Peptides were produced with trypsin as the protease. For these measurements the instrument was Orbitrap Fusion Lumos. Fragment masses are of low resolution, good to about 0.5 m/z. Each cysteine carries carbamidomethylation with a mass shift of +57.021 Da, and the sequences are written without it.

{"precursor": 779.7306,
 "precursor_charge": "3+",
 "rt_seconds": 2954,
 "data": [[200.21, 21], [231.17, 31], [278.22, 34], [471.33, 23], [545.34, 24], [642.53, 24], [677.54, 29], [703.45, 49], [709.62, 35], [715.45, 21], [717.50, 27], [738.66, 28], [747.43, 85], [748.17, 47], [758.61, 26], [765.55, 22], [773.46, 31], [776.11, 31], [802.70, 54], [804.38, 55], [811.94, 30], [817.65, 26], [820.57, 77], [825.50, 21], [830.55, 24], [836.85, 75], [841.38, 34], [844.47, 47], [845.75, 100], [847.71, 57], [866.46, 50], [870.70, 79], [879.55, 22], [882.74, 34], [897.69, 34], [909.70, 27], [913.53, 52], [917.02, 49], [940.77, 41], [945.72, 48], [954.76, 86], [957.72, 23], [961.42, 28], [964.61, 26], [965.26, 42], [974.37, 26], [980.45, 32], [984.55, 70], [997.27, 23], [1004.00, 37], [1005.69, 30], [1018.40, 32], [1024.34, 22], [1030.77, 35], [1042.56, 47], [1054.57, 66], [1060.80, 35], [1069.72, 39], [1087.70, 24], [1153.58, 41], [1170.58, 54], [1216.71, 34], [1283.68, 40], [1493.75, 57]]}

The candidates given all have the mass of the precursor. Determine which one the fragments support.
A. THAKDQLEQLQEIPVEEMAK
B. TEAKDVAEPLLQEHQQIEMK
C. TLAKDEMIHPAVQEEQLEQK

TEAKDVAEPLLQEHQQIEMK, listed as B. Totals of matched b and y ions: 1 for A, 22 for B and 1 for C.

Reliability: very strong, 99%
Matched peaks: b2 at 231.17, y2 at 278.22, b9++ at 471.33, b5 at 545.34, y10++ at 642.53, y18+++ at 703.45, b7 at 715.45, y12-H2O++ at 738.66, y12++ at 747.43, y13++ at 811.94, b8 at 844.47, b15++ at 845.75, y14++ at 847.71, b16++ at 909.70, y7 at 913.53, y16++ at 954.76, y17++ at 1018.40, b18++ at 1030.77, y8 at 1042.56, b10 at 1054.57, y9 at 1170.58, y10 at 1283.68, y12 at 1493.75